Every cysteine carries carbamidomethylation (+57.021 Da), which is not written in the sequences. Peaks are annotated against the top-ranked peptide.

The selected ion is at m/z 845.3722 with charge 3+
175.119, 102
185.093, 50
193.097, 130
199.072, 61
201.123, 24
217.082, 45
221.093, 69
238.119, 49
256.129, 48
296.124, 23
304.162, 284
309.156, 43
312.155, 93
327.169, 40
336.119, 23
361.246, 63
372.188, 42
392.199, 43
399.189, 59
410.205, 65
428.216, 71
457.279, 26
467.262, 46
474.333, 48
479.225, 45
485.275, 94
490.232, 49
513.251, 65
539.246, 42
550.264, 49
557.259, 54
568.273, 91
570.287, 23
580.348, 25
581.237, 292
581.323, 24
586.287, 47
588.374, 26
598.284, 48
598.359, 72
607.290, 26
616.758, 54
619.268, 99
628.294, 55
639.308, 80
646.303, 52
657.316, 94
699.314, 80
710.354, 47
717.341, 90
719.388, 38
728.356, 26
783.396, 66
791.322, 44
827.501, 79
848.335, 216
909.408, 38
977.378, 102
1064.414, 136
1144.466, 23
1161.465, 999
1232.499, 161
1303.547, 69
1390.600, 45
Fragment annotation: {"y1": 175.119, "y2": 304.162, "y4": 490.232, "y5": 619.268, "y7": 791.322, "y8": 848.335, "y9": 977.378, "y10": 1064.414, "y11": 1161.465, "y11++": 581.237, "y12": 1232.499, "y12++": 616.758, "y13": 1303.547, "b2": 217.082, "b7": 646.303, "b8": 717.341, "b2-H2O": 199.072, "b3-H2O": 312.155, "b4-H2O": 399.189, "b6-H2O": 557.259, "b7-H2O": 628.294, "PS internal": 185.093, "SL internal": 201.123, "PAS-H2O internal": 238.119, "PAS internal": 256.129, "APAS internal": 327.169, "PASAT internal": 428.216}
Likeliest peptide: ESLSSAAAPASATSAAPSEGGDEADER (almost certain, 99%)
Modified residues: none
Chemical formula: C100H160N30O47
Calculated monoisotopic mass: 2533.1052 Da
Mass error: -4.1 ppm
Share of listed intensity explained: 64%
Source protein: MaoC domain protein (MXAN_4672, Q1D3D5)
Protein positions: 165-191

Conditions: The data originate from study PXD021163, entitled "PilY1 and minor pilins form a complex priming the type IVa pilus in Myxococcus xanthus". The sample material stems from Myxococcus xanthus DK 1622. The enzyme used for digestion was trypsin. The data come from Q Exactive.